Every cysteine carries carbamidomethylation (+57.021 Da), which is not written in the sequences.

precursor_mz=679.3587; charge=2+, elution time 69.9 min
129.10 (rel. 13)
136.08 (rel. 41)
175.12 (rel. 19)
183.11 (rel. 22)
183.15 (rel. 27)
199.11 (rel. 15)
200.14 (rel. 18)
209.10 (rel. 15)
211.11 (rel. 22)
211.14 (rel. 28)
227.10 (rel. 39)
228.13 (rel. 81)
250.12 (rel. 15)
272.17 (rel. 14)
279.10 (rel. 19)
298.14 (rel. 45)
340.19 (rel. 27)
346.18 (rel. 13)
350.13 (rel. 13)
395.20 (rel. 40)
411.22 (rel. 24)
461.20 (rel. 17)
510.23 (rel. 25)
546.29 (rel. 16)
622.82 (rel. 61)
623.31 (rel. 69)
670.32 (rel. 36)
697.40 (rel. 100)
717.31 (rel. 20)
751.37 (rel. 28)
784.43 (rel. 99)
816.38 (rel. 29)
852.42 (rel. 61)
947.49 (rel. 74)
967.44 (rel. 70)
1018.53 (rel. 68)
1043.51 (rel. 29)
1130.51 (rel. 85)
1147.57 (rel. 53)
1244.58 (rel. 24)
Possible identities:
1) LPEAYSPSIQPR - 99%
Formula: C61H96N16O19
Calculated mass: 1356.7038 Da
Error: -0.7 ppm
Bond coverage: 8 of 11
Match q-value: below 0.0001
Peak identities:
136.08 Y immonium
175.12 y1+
183.15 a2+
199.11 internal PE-CO
211.14 b2+
227.10 internal PE
272.17 y2+
298.14 internal PEA
340.19 b3+
411.22 b4+
461.20 internal PEAY
622.82 y11++
697.40 y6+
784.43 y7+
947.49 y8+
1018.53 y9+
1147.57 y10+
Probably co-isolated: LNYDTQLDGYR, charge 2, m/z 679.32; its peaks: b2+ 228.13, y3+ 395.20, y4+ 510.23, y5+ 623.31, y6+ 751.37, y7+ 852.42, y8+ 967.44, y9+ 1130.51

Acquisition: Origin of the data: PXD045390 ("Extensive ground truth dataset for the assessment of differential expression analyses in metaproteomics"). A ground-truth metaproteomics dataset built to benchmark statistical methods for differential protein abundance. Six microbes were grown in biological quadruplicate under one or two conditions (temperature, light, medium, or closely related strains) and their peptides were mixed at defined ratios into three background matrices (mouse feces, sterile corn root, gnotobiotic mouse feces), giving 13 mixes of different complexity in quadruplicate; pure cultures were also measured. The digest was prepared with trypsin. Spectra were acquired by HCD fragmentation; the instrument was Orbitrap Exploris 480.